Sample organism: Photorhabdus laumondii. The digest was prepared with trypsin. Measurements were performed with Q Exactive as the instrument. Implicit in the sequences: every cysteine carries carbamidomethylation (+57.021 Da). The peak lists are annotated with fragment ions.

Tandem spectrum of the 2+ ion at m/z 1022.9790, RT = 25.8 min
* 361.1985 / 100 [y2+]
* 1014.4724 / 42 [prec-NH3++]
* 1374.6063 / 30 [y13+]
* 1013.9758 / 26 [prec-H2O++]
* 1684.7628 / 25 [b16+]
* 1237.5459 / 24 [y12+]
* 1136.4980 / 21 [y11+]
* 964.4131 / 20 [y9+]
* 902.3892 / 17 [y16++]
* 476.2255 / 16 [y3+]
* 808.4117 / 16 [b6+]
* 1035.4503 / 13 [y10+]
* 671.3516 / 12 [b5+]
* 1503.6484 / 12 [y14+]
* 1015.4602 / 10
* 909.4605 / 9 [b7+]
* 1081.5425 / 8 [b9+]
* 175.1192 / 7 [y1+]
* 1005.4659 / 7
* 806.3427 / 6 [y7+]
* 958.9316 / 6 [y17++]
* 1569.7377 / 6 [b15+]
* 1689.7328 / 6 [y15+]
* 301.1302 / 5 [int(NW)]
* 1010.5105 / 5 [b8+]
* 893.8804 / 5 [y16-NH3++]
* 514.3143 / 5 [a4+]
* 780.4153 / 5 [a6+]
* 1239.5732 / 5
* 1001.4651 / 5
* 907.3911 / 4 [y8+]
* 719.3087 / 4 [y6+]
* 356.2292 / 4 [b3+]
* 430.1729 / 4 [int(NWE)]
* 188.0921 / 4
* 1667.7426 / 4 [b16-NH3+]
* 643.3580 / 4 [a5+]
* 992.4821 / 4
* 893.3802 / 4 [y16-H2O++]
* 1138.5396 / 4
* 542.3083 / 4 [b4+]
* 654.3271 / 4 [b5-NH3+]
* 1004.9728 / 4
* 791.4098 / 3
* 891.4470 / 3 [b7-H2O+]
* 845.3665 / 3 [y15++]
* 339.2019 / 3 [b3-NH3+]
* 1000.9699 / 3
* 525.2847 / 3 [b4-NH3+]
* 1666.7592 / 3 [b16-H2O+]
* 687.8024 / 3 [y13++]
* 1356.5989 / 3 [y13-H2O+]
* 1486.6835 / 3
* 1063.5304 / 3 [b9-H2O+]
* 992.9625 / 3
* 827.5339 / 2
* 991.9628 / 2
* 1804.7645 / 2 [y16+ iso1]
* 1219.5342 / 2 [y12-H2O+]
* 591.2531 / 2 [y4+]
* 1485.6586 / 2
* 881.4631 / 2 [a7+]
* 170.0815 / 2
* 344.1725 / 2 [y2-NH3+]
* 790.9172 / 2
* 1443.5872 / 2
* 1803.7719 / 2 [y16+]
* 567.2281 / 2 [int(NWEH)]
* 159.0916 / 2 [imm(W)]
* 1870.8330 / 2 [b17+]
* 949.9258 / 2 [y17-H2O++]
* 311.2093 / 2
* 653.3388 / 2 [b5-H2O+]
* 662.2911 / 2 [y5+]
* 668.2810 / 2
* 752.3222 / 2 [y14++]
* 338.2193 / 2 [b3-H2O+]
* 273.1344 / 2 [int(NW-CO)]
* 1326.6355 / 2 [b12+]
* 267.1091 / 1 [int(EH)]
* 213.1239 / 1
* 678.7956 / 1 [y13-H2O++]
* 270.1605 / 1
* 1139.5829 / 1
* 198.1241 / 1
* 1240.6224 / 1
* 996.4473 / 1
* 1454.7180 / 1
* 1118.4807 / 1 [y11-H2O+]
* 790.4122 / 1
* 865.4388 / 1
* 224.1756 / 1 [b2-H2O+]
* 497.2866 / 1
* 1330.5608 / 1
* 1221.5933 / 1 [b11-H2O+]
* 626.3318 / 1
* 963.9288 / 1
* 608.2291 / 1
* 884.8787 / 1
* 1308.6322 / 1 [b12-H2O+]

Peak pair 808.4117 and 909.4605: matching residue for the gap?
A residue mass of 101.0477, that of threonine (T), matches the observed gap of 101.0488.

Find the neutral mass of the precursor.
That works out to 2043.943 Da: (m/z − 1.00728) × 2.

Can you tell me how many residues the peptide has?
It has 18 residues.

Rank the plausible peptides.
- KINWEHTTAGTSGADDWR (0.99)

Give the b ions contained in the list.
b3, b4, b5, b6, b7, b8, b9, b12, b15, b16 and b17.

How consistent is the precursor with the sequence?
Error in ppm: +1.8 (calculated m/z 1022.9772).

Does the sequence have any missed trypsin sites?
1, after K1.

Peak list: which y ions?
y1, y2, y3, y4, y5, y6, y7, y8, y9, y10, y11, y12, y13, y14, y15, y16 and y17.